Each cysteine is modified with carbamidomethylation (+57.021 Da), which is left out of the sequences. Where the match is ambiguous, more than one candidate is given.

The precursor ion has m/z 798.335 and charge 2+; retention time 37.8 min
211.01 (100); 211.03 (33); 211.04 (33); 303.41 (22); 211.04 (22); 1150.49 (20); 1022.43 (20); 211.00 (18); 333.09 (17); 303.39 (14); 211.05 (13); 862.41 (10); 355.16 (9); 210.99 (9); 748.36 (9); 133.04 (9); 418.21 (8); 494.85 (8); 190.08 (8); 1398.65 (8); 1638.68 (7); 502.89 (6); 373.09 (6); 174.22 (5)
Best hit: DGCIQCNSKDNER (99%)
PTMs: only the fixed ones; Explained intensity: 23%; Cleavages seen: 6 of 12; Peptide ends: one end was not made by the enzyme
Fragment matches:
211.01 (100) [unassigned]; 211.03 (33) [unassigned]; 211.04 (33) [unassigned]; 303.41 (22) [unassigned]; 211.04 (22) [unassigned]; 1150.49 (20) [y9]; 1022.43 (20) [y8]; 211.00 (18) [unassigned]; 333.09 (17) [b3]; 303.39 (14) [unassigned]; 211.05 (13) [unassigned]; 862.41 (10) [y7]; 355.16 (9) [unassigned]; 210.99 (9) [unassigned]; 748.36 (9) [y6]; 133.04 (9) [Imm-C(cam)]; 418.21 (8) [y3]; 494.85 (8) [unassigned]; 190.08 (8) [unassigned]; 1398.65 (8) [unassigned]; 1638.68 (7) [unassigned]; 502.89 (6) [unassigned]; 373.09 (6) [unassigned]; 174.22 (5) [unassigned]

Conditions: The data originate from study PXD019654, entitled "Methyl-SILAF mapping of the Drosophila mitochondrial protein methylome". The biological material was derived from Drosophila melanogaster. Digestion was done with trypsin. How were the ions fragmented? By HCD.